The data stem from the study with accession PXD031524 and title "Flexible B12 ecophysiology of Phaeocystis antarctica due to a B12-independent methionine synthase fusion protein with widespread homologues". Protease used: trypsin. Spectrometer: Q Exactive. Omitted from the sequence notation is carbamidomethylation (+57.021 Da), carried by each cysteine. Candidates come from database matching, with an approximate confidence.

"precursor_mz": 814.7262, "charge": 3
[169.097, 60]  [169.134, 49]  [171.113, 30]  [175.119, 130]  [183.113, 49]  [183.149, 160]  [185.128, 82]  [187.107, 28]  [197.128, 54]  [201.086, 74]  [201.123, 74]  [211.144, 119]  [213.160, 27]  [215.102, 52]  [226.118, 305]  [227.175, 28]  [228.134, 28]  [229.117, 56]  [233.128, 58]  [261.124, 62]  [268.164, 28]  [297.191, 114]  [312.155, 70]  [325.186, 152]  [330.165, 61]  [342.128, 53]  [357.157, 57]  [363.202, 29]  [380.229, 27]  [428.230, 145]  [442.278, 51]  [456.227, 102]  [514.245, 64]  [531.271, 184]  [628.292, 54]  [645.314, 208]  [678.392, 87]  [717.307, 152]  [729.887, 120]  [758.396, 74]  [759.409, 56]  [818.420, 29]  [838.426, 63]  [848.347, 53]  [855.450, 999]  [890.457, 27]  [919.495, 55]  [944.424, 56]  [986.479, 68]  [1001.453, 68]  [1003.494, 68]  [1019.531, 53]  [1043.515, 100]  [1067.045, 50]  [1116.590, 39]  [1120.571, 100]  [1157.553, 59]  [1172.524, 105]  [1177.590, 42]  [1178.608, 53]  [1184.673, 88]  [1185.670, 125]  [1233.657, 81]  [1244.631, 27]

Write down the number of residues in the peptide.
22 amino acid residues.

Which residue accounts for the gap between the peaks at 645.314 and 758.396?
A gap of 113.082 fits leucine or isoleucine (L/I), residue mass 113.084.

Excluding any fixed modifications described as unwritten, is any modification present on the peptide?
The answer is no.

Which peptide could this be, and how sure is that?
GPAVMPEDFLDINGMPINPQMR (confidence 99%)

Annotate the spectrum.
175.119 y1 +R; 531.271 y4 +PQM; 645.314 y5 +N; 758.396 y6 +I; 855.450 y7 +P; 428.230 y7^2; 1043.515 y9 +GM; 1157.553 y10 +N; 226.118 b3 +GPA; 325.186 b4 +V; 456.227 b5 +M; 944.424 b9; 1172.524 b11 +LD; 514.245 y4-17; 628.292 y5-17; 838.426 y7-17; 297.191 a4; 169.097 int(PA); 171.113 int(AV); 183.149 int(PI-28); 201.123 int(LD-28); 211.144 int(PI); 228.134 int(IN); 229.117 int(LD); 268.164 int(PAV); 342.128 int(PED); 357.157 int(PQM); 717.307 int(PEDFLD)

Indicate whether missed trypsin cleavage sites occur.
None present.